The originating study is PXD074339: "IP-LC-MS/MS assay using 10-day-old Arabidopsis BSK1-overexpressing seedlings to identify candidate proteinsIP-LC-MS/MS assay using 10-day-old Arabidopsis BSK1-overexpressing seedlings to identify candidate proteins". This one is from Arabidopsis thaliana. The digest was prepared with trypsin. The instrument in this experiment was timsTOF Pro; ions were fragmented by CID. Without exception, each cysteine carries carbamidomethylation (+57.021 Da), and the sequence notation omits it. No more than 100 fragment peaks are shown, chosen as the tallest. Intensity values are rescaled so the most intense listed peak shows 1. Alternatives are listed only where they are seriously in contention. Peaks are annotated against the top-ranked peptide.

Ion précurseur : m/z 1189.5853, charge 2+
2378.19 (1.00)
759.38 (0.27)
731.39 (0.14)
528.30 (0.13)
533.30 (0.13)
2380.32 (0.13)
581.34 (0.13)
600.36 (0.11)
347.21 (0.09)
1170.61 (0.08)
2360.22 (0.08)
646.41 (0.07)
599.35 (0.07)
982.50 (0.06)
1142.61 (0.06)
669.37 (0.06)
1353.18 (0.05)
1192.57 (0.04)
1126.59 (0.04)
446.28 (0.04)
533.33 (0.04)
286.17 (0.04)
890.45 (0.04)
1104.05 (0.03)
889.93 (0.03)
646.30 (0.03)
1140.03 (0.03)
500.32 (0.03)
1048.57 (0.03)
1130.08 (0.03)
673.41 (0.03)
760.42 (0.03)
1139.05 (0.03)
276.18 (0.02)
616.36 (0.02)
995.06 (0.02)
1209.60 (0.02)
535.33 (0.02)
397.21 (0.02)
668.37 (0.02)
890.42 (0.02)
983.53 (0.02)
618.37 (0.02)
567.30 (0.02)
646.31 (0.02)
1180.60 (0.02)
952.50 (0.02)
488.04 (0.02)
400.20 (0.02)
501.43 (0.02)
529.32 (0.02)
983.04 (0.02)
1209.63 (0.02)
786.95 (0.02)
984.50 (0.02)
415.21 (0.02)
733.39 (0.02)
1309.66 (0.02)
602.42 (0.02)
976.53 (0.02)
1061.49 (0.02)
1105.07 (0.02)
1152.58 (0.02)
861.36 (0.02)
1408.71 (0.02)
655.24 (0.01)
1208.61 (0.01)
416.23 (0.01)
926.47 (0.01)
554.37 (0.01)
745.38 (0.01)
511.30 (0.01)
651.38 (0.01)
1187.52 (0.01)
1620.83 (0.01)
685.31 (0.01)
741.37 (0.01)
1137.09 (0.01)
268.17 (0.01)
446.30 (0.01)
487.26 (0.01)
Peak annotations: 347.21 y3, 446.28 y4, 533.30 y5, 1208.61 y11, 1408.71 y13, 890.42 y16^2, 982.50 y18^2, 1139.05 y21^2, 286.17 b3, 415.21 b4, 528.30 b5, 759.38 b7, 1130.08 y21-18^2, 268.17 b3-18, 397.21 b4-18, 581.34 b6-18, 741.37 b7-18, 1152.58 b11-18, 1180.60 prec-18^2
Likeliest peptide: TALELACPNTVSCSDIISVATR
How sure: almost certain, 99%
Next best: nothing close
Calculated mass: 2377.1617 Da
Mass error: -2.4 ppm
Measured neutral mass: 2377.156 Da
Residues whose order the peaks leave open: A2-L3, P8-N9, T10-V11, S12-I17, A20-R22